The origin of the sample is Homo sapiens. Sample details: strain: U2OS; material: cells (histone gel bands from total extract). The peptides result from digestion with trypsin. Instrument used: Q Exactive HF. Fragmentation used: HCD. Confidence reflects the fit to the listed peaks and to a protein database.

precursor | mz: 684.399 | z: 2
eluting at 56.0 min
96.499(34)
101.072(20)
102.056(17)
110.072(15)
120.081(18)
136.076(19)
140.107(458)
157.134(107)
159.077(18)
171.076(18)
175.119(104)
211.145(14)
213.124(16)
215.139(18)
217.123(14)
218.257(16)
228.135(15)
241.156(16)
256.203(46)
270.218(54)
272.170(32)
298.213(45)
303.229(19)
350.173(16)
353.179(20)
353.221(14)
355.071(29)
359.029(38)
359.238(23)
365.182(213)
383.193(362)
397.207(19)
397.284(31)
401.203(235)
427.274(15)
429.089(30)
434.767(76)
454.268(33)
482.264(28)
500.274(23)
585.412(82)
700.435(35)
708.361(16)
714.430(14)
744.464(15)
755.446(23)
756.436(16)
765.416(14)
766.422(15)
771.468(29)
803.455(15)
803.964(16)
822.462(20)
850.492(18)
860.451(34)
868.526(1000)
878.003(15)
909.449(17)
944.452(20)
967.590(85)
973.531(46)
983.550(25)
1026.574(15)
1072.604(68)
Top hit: ESK(prop)VPADLLK(prop)R
Confidence in the match: highly likely
Could also be: none close
Molecular formula: C61H106N16O19
Explained intensity: 56%
Bonds covered: 7 of 10
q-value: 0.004
Protein match: DNA-dependent protein kinase catalytic subunit (PRKDC, P78527)
Position in protein: 3875-3885
Taxon: Homo sapiens
Residues the ladder does not order: E1-K3
Annotated peaks: [(175.119, "y1"), (359.238, "y2"), (585.412, "y4"), (700.435, "y5"), (771.468, "y6"), (868.526, "y7"), (434.767, "y7++"), (967.590, "y8"), (401.203, "b3"), (500.274, "b4"), (383.193, "b3-H2O"), (482.264, "b4-H2O"), (102.056, "a1"), (270.218, "int. LK(prop)-CO"), (298.213, "int. LK(prop)"), (397.207, "int. PADL")]